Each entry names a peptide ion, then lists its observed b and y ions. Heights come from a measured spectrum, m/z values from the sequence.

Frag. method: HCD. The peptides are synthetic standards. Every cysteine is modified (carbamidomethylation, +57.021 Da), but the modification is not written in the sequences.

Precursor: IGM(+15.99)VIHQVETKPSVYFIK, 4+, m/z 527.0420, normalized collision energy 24
147.113	24	y1
171.113	51	b2
260.197	6	y2
318.148	18	b3
334.183	18	b6++
398.213	17	b7++
407.265	2	y3
417.217	12	b4
418.229	5	b11+++
427.245	71	y7++
447.747	9	b8++
450.580	4	b12+++
479.590	2	b13+++
480.270	13	y12+++
491.292	7	y8++
512.268	14	b9++
512.613	2	b14+++
525.956	50	y13+++
530.301	8	b5
541.816	30	y9++
562.792	5	b10++
563.651	41	y14+++
566.968	6	b15+++
596.673	83	y15+++
606.337	19	y10++
615.990	6	b16+++
626.840	6	b11++
645.685	241	y16+++
655.871	34	y11++
664.692	999	y17+++
667.360	18	b6
669.397	10	y5
719.901	27	y12++
756.429	6	y6
788.430	18	y13++
844.972	13	y14++
849.948	8	b15++
853.482	51	y7
894.487	14	b8
894.506	14	y15++
923.482	18	b16++
1023.529	5	b9
1124.577	3	b10

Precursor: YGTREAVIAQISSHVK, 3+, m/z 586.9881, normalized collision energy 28
147.113	467	y1
221.092	39	b2
246.181	71	y2
335.698	69	y6++
339.664	57	b6++
383.240	42	y3
389.198	195	b7++
399.727	142	y7++
435.246	222	y8++
445.740	202	b8++
470.272	146	y4
481.259	175	b9++
491.788	100	y9++
545.288	196	b10++
557.304	799	y5
601.830	39	b11++
670.388	697	y6
678.321	153	b6
757.392	65	b14++
777.389	999	b7
798.447	473	y7
806.926	59	b15++
869.484	452	y8
890.473	504	b8
961.510	277	b9
982.568	47	y9
1089.569	189	b10

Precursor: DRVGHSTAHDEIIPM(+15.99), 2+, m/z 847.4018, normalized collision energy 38
166.053	355	y1
263.106	999	y2
376.190	56	y3
481.234	138	b9++
538.747	534	b10++
603.268	690	b11++
659.810	34	b12++
824.401	126	b8
961.460	52	b9
1076.487	166	b10
1205.529	115	b11
1318.613	58	b12
1431.698	57	b13